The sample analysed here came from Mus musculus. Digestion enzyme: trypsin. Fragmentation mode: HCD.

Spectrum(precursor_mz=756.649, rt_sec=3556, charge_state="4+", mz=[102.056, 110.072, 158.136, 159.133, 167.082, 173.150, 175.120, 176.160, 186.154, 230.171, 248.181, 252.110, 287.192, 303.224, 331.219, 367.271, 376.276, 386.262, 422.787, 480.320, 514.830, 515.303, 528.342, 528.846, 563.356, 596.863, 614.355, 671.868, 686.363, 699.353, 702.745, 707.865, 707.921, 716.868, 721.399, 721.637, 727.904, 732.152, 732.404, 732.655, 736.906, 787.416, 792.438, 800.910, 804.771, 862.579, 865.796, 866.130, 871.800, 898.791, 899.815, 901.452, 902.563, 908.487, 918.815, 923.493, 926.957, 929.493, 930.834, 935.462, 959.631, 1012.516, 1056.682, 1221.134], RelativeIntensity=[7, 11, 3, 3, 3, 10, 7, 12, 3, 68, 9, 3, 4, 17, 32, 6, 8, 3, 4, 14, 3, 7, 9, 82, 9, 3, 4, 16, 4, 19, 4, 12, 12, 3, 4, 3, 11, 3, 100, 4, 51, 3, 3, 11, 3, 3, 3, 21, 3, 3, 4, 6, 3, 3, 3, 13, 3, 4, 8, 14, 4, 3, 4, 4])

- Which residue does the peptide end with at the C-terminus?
  That is lysine (K).

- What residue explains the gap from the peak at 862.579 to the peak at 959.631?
  The interval measures 97.052 and matches proline (P), residue mass 97.053.

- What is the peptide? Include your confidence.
  (tmt)-TPSPK(tmt)EEDEEAES(ph)PPEK(tmt)K(tmt)
Reliability: near certain, 99%
Next best: nothing close

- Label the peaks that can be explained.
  [(376.276, "y1"), (367.271, "y2++"), (862.579, "y3"), (959.631, "y4"), (480.320, "y4++"), (1056.682, "y5"), (528.846, "y5++"), (331.219, "b1"), (515.303, "b3"), (614.355, "b7++"), (671.868, "b8++"), (800.910, "b10++"), (422.787, "y3-H2O++"), (563.356, "y6-H3PO4++"), (792.438, "y10-H3PO4++"), (935.462, "b13-H3PO4++"), (303.224, "a1"), (732.152, "parent-H3PO4++++"), (102.056, "imm. E"), (230.171, "intact tag")]

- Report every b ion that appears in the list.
  b1, b3, b7, b8 and b10.

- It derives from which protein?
  Nuclear ubiquitous casein and cyclin-dependent kinase substrate 1 (Nucks1, Q80XU3), residues 202 to 219.